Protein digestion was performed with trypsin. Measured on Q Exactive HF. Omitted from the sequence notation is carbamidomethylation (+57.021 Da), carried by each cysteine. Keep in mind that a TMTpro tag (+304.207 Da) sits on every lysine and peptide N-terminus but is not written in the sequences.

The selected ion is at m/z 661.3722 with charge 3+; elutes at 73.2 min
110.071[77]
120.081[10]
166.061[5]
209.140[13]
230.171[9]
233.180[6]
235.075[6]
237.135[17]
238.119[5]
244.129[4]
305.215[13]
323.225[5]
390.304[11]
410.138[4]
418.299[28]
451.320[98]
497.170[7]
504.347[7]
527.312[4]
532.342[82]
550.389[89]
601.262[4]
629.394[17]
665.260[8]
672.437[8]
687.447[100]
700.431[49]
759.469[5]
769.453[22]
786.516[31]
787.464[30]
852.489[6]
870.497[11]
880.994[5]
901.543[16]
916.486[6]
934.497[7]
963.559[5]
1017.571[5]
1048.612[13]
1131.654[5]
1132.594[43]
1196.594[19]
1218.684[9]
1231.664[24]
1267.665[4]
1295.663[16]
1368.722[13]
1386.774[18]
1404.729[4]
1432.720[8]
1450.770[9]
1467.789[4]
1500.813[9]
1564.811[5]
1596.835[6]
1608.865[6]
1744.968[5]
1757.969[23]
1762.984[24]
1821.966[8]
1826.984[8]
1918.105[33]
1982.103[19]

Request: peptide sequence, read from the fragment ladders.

Precursor (3+) at m/z 661.3722: neutral mass 1981.095 Da.

The y series is read from the C-terminus and starts from water plus a proton (19.018):
y1 451.320: +432.302 = K(+304.21)
y2 550.389: +99.069 = V
y3 687.447: +137.058 = H
y4 786.516: +99.069 = V
y5 901.543: +115.027 = D
y6 1048.612: +147.069 = F
y ion 1450.770: +402.158 = an unresolved gap
y ion 1564.811: +114.041 = N
Taking the last y ion from MH+ leaves 417.29 = L/I with the terminal +304.21

b ladder (N-terminus first), start = proton (1.007):
b1 418.299: +417.292 = L/I with the terminal +304.21
b2 532.342: +114.043 = N
b3 629.394: +97.052 = P
b4 700.431: +71.037 = A
b5 787.464: +87.033 = S
b6 934.497: +147.033 = M(+15.99)
b8 1196.594: +262.097 = a gap that may be D + F, or M + M (this step gives no order)
b9 1295.663: +99.069 = V
b10 1432.720: +137.057 = H
Whole peptide (MH+, less water) minus the last b ion: 531.37 = a gap that may be K(+304.21) + V (this step gives no order)

Result: INPASM(ox)FDVHVK, 1981.095 Da (calculated). The steps do not tell L from I, so the letters chosen there are not shown by the ladders.

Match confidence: 99%
What each peak is:
- 451.320: y1
- 550.389: y2
- 687.447: y3
- 786.516: y4
- 901.543: y5
- 1048.612: y6
- 1450.770: y10
- 1564.811: y11
- 418.299: b1
- 532.342: b2
- 629.394: b3
- 700.431: b4
- 787.464: b5
- 934.497: b6
- 1196.594: b8
- 1295.663: b9
- 1432.720: b10
- 1131.654: y7-CH4SO
- 1218.684: y8-CH4SO
- 1386.774: y10-CH4SO
- 1500.813: y11-CH4SO
- 769.453: b5-H2O
- 870.497: b6-CH4SO
- 916.486: b6-H2O
- 1017.571: b7-CH4SO
- 1132.594: b8-CH4SO
- 1231.664: b9-CH4SO
- 1368.722: b10-CH4SO
- 1467.789: b11-CH4SO
- 390.304: a1
- 504.347: a2
- 672.437: a4
- 759.469: a5
- 1267.665: a9
- 1404.729: a10
- 1982.103: prec
- 209.140: internal VH-CO
- 235.075: internal SM(ox)
- 237.135: internal VH
- 410.138: internal M(ox)FD
- 497.170: internal SM(ox)FD
- 665.260: internal PASM(ox)FD
- 110.071: imm(H)
- 120.081: imm(F)
- 305.215: cleaved tag